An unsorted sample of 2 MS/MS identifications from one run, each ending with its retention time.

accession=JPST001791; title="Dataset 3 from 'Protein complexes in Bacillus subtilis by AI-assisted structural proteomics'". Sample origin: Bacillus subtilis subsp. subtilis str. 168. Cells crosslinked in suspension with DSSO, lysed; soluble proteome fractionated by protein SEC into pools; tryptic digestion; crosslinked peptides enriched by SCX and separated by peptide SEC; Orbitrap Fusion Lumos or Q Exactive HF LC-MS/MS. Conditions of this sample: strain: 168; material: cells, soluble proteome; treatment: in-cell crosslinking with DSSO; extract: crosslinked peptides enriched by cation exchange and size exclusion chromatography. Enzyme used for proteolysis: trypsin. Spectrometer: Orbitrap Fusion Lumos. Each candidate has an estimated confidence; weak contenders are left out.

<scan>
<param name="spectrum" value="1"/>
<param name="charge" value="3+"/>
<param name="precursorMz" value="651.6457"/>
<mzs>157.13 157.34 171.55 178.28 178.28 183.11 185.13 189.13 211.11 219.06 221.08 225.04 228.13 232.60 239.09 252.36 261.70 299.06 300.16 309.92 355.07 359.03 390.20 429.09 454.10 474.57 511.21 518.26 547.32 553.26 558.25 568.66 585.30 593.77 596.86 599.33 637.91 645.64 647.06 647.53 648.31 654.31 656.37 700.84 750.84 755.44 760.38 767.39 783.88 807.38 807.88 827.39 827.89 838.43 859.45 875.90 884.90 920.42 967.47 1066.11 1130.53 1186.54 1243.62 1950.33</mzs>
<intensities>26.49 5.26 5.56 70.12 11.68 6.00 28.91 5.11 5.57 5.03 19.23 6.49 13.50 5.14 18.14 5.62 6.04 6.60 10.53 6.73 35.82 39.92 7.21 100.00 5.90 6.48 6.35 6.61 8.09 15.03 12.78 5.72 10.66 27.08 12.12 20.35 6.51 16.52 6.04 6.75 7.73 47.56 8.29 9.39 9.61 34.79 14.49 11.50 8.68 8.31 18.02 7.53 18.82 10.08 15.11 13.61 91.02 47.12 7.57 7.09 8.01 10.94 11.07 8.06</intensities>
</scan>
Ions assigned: a2 157.13, b2 185.13, b3 300.16, y3 390.20, y4 553.26, b10++ 558.25, b11++ 593.77, precursor-H2O+++ 645.64, y5 654.31, b13++ 700.84, y6 767.39, y13++ 783.88, y14++ 827.39, y7 838.43, y15-H2O++ 875.90, y15++ 884.90, y16++ 920.42, y8 967.47, y9 1130.53, b11 1186.54, y10 1243.62
Matches: {"LADSADHLYEALTYQDK": "99%"}
Eluted at 54.1 min

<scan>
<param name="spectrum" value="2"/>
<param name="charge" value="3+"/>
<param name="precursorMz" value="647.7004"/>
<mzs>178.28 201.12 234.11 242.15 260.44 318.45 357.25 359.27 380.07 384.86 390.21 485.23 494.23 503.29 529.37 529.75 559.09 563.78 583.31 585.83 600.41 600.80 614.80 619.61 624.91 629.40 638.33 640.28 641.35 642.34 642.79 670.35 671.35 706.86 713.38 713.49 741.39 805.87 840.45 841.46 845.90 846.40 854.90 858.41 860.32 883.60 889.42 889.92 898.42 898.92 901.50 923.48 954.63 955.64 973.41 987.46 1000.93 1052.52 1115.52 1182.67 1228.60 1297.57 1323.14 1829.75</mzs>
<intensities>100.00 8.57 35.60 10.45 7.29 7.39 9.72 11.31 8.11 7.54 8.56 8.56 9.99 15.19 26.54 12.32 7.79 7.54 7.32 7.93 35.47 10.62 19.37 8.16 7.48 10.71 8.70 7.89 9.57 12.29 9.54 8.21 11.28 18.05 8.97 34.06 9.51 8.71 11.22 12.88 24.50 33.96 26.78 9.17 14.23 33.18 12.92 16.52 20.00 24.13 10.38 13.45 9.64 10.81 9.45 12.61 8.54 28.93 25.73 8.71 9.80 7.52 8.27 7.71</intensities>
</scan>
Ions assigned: internal AGI 242.15, y7++ 357.25, y3 359.27, b8-H2O++ 485.23, b8++ 494.23, y5 529.37, b9++ 529.75, y6 600.41, b11++ 614.80, b12++ 671.35, b13++ 706.86, y7 713.49, b7 858.41, y9 883.60, y10 954.63, y10 M+1 955.64, b8 987.46, b10 1115.52, b11 1228.60
Matches: {"EHYPLAFEAGIIAGIVIK": "99%"}
Eluted at 84.9 min